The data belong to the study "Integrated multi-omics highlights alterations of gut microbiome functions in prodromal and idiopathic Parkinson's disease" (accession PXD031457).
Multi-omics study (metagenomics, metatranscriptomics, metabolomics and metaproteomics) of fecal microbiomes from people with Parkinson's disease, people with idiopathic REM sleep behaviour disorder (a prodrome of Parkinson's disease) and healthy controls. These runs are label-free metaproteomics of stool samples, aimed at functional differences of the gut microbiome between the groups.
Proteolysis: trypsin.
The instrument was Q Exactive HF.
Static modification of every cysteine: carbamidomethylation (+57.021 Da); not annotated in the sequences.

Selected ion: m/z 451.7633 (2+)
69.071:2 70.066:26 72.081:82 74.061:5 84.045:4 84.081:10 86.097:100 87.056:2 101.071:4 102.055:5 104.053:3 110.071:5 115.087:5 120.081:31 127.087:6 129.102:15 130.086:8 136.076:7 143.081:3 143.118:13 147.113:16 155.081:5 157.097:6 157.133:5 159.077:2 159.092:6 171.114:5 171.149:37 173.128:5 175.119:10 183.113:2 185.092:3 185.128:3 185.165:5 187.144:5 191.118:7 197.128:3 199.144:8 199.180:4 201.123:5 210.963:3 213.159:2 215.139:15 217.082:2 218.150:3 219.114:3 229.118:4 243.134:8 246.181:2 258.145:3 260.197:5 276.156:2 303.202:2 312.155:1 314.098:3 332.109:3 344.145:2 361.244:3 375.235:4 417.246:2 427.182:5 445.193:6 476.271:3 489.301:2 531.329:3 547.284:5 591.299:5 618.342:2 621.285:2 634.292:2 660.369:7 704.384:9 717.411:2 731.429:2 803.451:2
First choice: VVIDDTIK
ID confidence: confident
Modifications: none; Chemical formula: C40H71N9O14; Error: -0.0 ppm; Explained intensity: 60%; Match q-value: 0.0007; Residues whose order the peaks leave open: none
Ions assigned: y1 at 147.113, y2 at 260.197, y3 at 361.244, y4 at 476.271, y5 at 591.299, y6 at 704.384, y7 at 803.451, b2 at 199.144, y1-H2O at 129.102, y1-NH3 at 130.086, a2 at 171.149, internal VI-CO at 185.165, internal TI-CO at 187.144, internal TI-H2O at 197.128, internal ID-CO at 201.123, internal VI at 213.159, internal TI at 215.139, internal DT at 217.082, internal ID at 229.118, internal DDT-H2O at 314.098, internal DDT at 332.109, internal IDD at 344.145, internal IDDT at 445.193, Imm-V at 72.081, Imm-T at 74.061, Imm-K-NH3 at 84.081, Imm-L/I at 86.097